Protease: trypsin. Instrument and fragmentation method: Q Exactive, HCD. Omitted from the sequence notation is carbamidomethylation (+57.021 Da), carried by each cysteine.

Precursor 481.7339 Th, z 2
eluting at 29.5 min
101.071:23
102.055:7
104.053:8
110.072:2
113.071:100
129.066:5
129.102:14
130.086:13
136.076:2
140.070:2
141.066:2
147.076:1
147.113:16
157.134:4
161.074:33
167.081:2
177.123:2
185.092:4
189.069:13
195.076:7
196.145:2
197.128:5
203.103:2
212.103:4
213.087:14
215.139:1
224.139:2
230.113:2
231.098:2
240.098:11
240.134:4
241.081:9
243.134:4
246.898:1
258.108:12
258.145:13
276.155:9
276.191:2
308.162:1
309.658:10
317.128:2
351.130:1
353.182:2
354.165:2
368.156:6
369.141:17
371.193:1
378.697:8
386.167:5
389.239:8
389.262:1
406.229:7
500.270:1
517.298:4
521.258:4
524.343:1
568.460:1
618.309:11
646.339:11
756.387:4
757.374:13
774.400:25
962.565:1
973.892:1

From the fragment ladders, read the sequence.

The precursor at m/z 481.7339, charge 2+, has a neutral mass of 961.453 Da.

y series read C-terminus first; origin at water plus a proton (19.018):
y1 147.113: +128.095 = K
y2 276.155: +129.042 = E
y3 389.239: +113.084 = L/I
y4 517.298: +128.059 = Q
y5 646.339: +129.041 = E
y6 774.400: +128.061 = Q
MH+ exceeds the last y ion by 188.06, corresponding to perhaps G + M, or S + T (order unknown)

b ladder, starting at 1.007 for a proton, read from the N-terminus:
b2 189.069: +188.062 = perhaps G + M, or S + T (order unknown)
b3 317.128: +128.059 = Q

Together the steps give {188.062}QEQLEK, with each open stretch written as its mass. Each L may be isoleucine.

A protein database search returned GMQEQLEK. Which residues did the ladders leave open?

- GM: calculated 188.062, observed 188.062
Its calculated mass is 961.454 Da, and the precursor gives 961.453.

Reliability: 99%
Matched peaks: y1 = 147.113 | y2 = 276.155 | y3 = 389.239 | y4 = 517.298 | y5 = 646.339 | y6 = 774.400 | b2 = 189.069 | b3 = 317.128 | y1-H2O = 129.102 | y1-NH3 = 130.086 | y2-H2O = 258.145 | y4-NH3 = 500.270 | y6-H2O = 756.387 | y6-NH3 = 757.374 | y6-H2O^2 = 378.697 | a2 = 161.074 | internal EQL-H2O = 353.182 | internal QEQ-H2O = 368.156 | internal EQL = 371.193 | internal QEQ = 386.167 | imm. Q = 101.071 | imm. E = 102.055 | imm. M = 104.053